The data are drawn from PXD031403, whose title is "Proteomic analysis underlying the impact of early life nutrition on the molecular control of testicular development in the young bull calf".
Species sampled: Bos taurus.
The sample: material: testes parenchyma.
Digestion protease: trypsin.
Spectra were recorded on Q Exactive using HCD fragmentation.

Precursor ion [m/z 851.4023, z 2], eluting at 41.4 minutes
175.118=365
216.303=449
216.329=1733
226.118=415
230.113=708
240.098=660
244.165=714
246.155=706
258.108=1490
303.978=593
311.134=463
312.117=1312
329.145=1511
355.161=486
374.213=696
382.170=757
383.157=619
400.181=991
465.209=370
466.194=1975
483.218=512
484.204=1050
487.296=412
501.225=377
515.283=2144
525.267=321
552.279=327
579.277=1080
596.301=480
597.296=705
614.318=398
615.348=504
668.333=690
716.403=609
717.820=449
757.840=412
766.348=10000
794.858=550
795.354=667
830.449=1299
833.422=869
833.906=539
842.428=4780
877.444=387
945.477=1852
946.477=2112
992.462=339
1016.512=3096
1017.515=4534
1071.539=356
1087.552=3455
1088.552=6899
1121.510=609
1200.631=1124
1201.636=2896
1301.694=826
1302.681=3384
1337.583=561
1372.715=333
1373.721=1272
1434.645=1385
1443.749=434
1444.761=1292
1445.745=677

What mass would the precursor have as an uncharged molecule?
Mass (neutral) 1700.790 Da, computed as (m/z − 1.00728) × 2.

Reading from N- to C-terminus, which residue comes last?
K, lysine.

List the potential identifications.
LGPPSEEDYAQPSSPK (confident, 99%)

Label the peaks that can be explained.
m/z 244.17: y2
m/z 400.18: internal QPSS
m/z 515.28: y5
m/z 717.82: y13²⁺
m/z 757.84: y14-NH3²⁺
m/z 766.35: y14²⁺
m/z 794.86: y15²⁺
m/z 795.35: y15²⁺ iso1
m/z 877.44: y8
m/z 992.46: y9
m/z 1121.51: y10
m/z 1337.58: y12
m/z 1434.65: y13